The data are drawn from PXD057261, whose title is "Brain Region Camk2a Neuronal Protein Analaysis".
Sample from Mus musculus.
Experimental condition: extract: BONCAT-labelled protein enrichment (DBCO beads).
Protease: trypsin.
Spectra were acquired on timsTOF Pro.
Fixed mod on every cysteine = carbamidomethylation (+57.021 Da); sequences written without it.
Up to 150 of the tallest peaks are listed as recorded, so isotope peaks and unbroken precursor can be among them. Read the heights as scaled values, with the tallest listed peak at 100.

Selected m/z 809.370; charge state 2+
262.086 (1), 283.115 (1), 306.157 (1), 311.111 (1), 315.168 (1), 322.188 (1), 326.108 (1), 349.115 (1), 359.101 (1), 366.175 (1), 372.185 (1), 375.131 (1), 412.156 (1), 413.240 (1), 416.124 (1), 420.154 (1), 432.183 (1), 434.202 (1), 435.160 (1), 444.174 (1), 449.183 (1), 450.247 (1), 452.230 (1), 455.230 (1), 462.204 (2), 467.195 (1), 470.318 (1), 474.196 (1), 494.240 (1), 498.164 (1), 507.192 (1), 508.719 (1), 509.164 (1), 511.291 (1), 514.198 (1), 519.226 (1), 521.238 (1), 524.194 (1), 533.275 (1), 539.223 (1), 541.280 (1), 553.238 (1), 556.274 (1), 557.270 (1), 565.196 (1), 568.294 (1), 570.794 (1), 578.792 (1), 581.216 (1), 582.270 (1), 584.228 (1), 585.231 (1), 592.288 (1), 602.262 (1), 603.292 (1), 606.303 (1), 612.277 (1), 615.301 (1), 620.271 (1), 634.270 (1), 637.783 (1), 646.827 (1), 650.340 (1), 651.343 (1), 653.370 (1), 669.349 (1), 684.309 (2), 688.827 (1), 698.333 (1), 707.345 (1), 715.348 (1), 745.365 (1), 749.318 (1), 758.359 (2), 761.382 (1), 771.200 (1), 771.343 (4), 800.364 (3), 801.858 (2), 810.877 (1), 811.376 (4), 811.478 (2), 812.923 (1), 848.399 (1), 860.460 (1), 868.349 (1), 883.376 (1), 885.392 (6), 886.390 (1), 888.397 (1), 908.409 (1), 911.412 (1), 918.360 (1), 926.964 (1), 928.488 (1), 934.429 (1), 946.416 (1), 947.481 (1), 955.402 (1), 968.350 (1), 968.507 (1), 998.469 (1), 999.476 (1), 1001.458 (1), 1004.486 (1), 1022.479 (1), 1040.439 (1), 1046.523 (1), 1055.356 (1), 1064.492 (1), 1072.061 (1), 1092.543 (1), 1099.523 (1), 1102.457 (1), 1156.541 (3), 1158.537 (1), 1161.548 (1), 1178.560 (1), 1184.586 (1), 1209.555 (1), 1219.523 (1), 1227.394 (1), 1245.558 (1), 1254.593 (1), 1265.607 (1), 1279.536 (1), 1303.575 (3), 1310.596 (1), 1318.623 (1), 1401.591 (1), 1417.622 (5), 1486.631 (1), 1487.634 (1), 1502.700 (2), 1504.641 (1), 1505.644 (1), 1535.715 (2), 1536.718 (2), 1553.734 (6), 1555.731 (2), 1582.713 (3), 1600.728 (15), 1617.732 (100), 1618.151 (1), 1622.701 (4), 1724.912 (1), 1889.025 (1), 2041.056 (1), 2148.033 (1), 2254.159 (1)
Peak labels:
m/z 315.168: b3
m/z 322.188: y2
m/z 450.247: y3
m/z 462.204: b4
m/z 519.226: b5
m/z 556.274: b6-CH4SO
m/z 602.262: b6-H2O
m/z 620.271: b6
m/z 684.309: y5
m/z 707.345: y6-CH4SO
m/z 715.348: b7-H2O
m/z 771.343: y6
m/z 800.364: precursor-H2O²⁺
m/z 868.349: y7-NH3
m/z 885.392: y7
m/z 886.390: y7 isotope
m/z 934.429: b9
m/z 998.469: y8
m/z 999.476: y8 isotope
m/z 1092.543: y10-CH4SO
m/z 1099.523: y9
m/z 1156.541: y10
m/z 1279.536: b12-NH3
m/z 1303.575: y11
m/z 1417.622: y12
m/z 1486.631: y13-H2O
m/z 1487.634: y13-NH3
m/z 1504.641: y13
m/z 1505.644: y13 isotope
m/z 1617.732: precursor
Putative peptide: LSNM(+15.99)GTLNSSM(+15.99)QFR 99%
PTMs: oxidation on M4 and oxidation on M11; Chemical formula: C65H108N20O24S2; Bond coverage: 11 of 13; Taxon: Mus musculus; Observed mass: 1616.725 Da